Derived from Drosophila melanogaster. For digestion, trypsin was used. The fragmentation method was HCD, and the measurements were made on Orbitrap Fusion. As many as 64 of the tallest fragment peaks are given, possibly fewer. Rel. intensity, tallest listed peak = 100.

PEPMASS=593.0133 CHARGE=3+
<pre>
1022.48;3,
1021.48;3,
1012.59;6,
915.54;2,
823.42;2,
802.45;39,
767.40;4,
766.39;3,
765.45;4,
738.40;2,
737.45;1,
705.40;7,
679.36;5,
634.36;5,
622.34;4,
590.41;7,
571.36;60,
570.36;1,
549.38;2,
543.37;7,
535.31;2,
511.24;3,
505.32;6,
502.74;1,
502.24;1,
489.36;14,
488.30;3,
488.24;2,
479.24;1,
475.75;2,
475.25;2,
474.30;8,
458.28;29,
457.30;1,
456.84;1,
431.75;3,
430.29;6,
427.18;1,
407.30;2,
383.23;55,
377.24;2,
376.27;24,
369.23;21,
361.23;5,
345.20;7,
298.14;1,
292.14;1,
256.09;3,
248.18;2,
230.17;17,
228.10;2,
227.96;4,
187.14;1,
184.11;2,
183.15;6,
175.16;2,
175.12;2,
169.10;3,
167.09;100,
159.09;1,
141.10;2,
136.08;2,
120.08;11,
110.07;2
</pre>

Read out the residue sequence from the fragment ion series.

Precursor (3+) at m/z 593.0133: neutral mass 1776.018 Da.

Start at 19.018 (water plus a proton) and follow the y series from the C-terminus:
y1 376.27: +357.25 = K(+229.16)
y2 505.32: +129.05 = E
y3 634.36: +129.04 = E
y4 705.40: +71.04 = A
y5 802.45: +97.05 = P
y6 915.54: +113.09 = L/I
y7 1012.59: +97.05 = P
From the last y ion to the intact peptide (MH+): 764.44 = a stretch that the mass alone does not identify

b series, N-terminal end first, starting from the mass of a proton (1.007):
b1 345.20: +344.19 = D with the terminal +229.16
b2 458.28: +113.08 = L/I
b3 571.36: +113.08 = L/I
b4 765.45: +194.09 = H(+57.02)

The matching peptide is (+229.16)-DLLH(+57.02)PLPAEEK(+229.16); 1776.019 Da is its calculated mass. Telling L from I takes more than these masses.

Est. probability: 90%
Identified fragments: imm H = 110.07; int PA-CO = 141.10; int PA = 169.10; tag ion = 230.17; int H(+57.02)P = 292.14; int PAE = 298.14; b1 = 345.20; y1 = 376.27; b4++ = 383.23; int PAEE = 427.18; a2 = 430.29; b5++ = 431.75; b2 = 458.28; b6++ = 488.30; y2 = 505.32; a3 = 543.37; b3 = 571.36; y3 = 634.36; y4 = 705.40; a4 = 737.45; b4 = 765.45; y5 = 802.45; y6 = 915.54; y7 = 1012.59